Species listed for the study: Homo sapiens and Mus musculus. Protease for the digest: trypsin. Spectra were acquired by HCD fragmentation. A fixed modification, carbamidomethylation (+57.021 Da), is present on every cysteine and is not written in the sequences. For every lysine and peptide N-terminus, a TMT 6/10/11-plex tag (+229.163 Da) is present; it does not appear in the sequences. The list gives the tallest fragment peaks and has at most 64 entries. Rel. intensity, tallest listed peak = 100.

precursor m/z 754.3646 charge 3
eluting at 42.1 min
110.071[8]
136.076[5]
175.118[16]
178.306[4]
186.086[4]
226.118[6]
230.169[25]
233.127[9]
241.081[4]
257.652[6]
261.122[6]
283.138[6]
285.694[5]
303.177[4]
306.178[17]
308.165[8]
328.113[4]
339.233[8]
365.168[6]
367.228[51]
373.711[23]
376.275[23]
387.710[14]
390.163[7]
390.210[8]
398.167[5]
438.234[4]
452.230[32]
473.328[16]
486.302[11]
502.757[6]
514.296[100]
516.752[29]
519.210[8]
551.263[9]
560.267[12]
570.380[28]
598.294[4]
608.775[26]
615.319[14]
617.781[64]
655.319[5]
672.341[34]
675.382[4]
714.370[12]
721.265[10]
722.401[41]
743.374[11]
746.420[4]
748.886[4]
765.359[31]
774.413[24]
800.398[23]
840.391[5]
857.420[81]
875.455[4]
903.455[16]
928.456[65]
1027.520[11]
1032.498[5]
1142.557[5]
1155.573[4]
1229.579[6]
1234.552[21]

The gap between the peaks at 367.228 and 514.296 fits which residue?
Delta = 147.068; match: phenylalanine (F) (residue mass 147.068).

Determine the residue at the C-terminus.
The residue is arginine (R).

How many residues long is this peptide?
Residue count: 19.

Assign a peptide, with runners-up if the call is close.
HFPYEESDVAGGAGPQSQR
Reliability: 99%

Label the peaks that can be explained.
175.118 = y(1), 303.177 = y(2), 390.210 = y(3), 615.319 = y(5), 308.165 = y(5)²⁺, 672.341 = y(6), 743.374 = y(7), 800.398 = y(8), 857.420 = y(9), 928.456 = y(10), 1027.520 = y(11), 1142.557 = y(12), 1229.579 = y(13), 367.228 = b(1), 514.296 = b(2), 257.652 = b(2)²⁺, 306.178 = b(3)²⁺, 774.413 = b(4), 387.710 = b(4)²⁺, 903.455 = b(5), 452.230 = b(5)²⁺, 1032.498 = b(6), 516.752 = b(6)²⁺, 560.267 = b(7)²⁺, 1234.552 = b(8), 617.781 = b(8)²⁺, 598.294 = y(5)-NH3, 655.319 = y(6)-NH3, 840.391 = y(9)-NH3, 551.263 = b(7)-H2O²⁺, 608.775 = b(8)-H2O²⁺, 339.233 = a(1), 486.302 = a(2), 746.420 = a(4), 875.455 = a(5), 186.086 = AGG internal, 226.118 = PQ internal, 233.127 = PY-CO internal, 261.122 = PY internal, 283.138 = GPQ internal, 390.163 = PYE internal, 519.210 = PYEE internal, 721.265 = PYEESD internal, 110.071 = H immonium, 136.076 = Y immonium, 230.169 = intact tag

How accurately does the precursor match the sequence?
From the calculated m/z, 754.3643, an error of +0.4 ppm follows.

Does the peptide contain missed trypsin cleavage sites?
None present.

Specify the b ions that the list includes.
b1, b2, b3, b4, b5, b6, b7 and b8.